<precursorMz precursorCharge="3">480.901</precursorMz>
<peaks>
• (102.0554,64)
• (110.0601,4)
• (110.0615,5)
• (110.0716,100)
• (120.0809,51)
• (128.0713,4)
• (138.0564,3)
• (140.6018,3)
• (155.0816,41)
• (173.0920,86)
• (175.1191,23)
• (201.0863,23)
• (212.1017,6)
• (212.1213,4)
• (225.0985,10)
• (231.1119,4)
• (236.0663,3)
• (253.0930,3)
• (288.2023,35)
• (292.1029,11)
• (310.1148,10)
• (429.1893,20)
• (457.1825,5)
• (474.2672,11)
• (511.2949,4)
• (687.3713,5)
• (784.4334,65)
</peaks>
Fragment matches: {"110.07": "imm(H)", "173.09": "a2", "784.43": "y7", "102.06": "imm(E)", "120.08": "imm(F)", "288.20": "y2", "175.12": "y1", "201.09": "b2", "474.27": "y4", "225.10": "DH-CO internal", "310.11": "GDH internal", "212.10": "PN internal", "457.18": "FGDH internal", "687.37": "y6", "253.09": "DH internal"}
Candidate peptides:
#1 AEFGDHPNVGEIR, 99%
Mods: none; Backbone bonds with an ion: 6 of 12; Precursor neutral mass: 1439.681 Da

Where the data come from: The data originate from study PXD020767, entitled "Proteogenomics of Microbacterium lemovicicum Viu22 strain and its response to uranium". The sample was taken from Microbacterium sp. LEw-1055. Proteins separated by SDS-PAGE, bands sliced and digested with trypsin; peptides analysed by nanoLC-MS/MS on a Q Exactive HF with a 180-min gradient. Sample details: strain: Viu22. Proteins were proteolysed with trypsin. Instrument for these spectra: Q Exactive HF.